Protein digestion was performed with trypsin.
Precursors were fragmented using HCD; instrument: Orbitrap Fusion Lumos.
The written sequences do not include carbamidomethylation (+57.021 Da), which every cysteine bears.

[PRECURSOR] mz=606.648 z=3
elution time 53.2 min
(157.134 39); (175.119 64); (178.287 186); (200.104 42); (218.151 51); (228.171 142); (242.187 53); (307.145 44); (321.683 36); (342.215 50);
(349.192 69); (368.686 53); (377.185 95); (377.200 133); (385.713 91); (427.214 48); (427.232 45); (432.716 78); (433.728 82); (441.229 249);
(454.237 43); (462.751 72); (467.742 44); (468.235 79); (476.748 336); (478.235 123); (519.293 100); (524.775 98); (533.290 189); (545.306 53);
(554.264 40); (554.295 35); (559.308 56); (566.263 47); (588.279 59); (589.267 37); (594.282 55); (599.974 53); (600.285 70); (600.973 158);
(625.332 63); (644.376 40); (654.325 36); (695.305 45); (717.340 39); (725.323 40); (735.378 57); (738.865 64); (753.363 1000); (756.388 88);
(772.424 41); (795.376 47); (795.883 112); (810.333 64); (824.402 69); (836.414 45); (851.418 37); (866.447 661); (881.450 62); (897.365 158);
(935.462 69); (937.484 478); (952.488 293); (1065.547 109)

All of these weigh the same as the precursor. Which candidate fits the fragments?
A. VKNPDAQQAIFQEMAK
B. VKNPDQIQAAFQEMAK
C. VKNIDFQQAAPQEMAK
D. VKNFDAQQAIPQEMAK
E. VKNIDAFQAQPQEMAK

A
Per candidate, the matched b and y ions number 23 for A, 14 for B, 9 for C, 9 for D and 9 for E.

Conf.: 99%
Annotation: 753.363: y6+, 866.447: y7+, 937.484: y8+, 476.748: b9++, 952.488: b9+, 441.229: b8++, 533.290: b10++, 600.973: parent-NH3+++, 228.171: b2+, 377.200: b7++, 478.235: y4+, 795.883: y14++, 1065.547: y9+, 524.775: b10-NH3++, 377.185: y6++, 433.728: y7++, 468.235: b9-NH3++, 432.716: b8-NH3++, 349.192: y3+, 935.462: b9-NH3+, 738.865: y13++, 625.332: b6+, 881.450: b8+, 588.279: y5-H2O+, 735.378: b13++, 368.686: b7-NH3++, 218.151: y2+, 342.215: b3+, 836.414: b15++, 467.742: b9-H2O++, 200.104: AQ internal, 589.267: y5-NH3+, 851.418: y15-NH3++, 554.295: b5+